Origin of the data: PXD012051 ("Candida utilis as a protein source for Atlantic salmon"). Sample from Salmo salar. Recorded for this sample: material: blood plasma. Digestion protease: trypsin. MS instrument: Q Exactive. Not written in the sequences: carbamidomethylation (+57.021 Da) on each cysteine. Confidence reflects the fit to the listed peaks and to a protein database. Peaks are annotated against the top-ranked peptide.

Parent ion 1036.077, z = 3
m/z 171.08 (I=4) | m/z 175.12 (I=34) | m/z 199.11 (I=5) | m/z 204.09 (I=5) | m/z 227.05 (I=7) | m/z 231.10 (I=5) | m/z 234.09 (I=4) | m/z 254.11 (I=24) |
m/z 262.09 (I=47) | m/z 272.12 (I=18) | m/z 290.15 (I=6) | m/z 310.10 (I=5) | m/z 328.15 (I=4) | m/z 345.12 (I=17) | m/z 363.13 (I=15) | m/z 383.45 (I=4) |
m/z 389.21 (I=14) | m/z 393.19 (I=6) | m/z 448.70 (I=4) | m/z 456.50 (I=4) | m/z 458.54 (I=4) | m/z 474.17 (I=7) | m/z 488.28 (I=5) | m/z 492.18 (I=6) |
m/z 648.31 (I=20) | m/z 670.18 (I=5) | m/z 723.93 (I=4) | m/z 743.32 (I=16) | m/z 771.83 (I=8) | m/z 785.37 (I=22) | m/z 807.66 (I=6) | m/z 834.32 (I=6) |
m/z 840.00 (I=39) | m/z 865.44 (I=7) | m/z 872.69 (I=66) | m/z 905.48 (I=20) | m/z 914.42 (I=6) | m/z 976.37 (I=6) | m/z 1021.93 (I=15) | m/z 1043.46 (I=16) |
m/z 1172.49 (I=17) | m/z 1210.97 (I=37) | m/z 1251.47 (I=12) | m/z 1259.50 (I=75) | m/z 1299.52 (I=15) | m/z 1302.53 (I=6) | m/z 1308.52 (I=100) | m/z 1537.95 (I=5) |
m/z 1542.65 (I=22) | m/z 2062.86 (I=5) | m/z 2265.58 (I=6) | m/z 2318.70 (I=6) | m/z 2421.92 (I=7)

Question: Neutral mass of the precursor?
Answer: Neutral mass = 3 × (m/z − 1.00728) = 3105.209 Da.

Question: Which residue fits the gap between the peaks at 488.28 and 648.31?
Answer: The gap equals 160.03 and corresponds to cysteine (C) with carbamidomethylation, which has a residue mass of 160.03.

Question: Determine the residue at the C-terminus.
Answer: That is arginine (R).

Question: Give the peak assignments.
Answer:
m/z 175.12: y1 +R
m/z 290.15: y2 +D
m/z 389.21: y3 +V
m/z 488.28: y4 +V
m/z 648.31: y5 +C
m/z 785.37: y6 +H
m/z 393.19: y6^2
m/z 914.42: y7 +E
m/z 1043.46: y8 +E
m/z 743.32: y12^2
m/z 1542.65: y13 +G
m/z 771.83: y13^2
m/z 1210.97: y21^2
m/z 1259.50: y22^2 +P
m/z 262.09: b2 +TC
m/z 363.13: b3 +T
m/z 492.18: b4 +E
m/z 448.70: y7-H2O^2
m/z 1299.52: y23-NH3^2
m/z 345.12: b3-H2O
m/z 474.17: b4-H2O
m/z 234.09: a2
m/z 199.11: internal-PT
m/z 231.10: internal-TE
m/z 328.15: internal-TEP

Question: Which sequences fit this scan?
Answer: TCTEPPPTCGSSCEGPSEEEEHCVVDR (prob. 0.99)

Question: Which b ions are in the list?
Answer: b2, b3 and b4.

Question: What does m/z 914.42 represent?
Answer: It is y7 at m/z 914.42: the last 7 residues (EHCVVDR), charge 1+.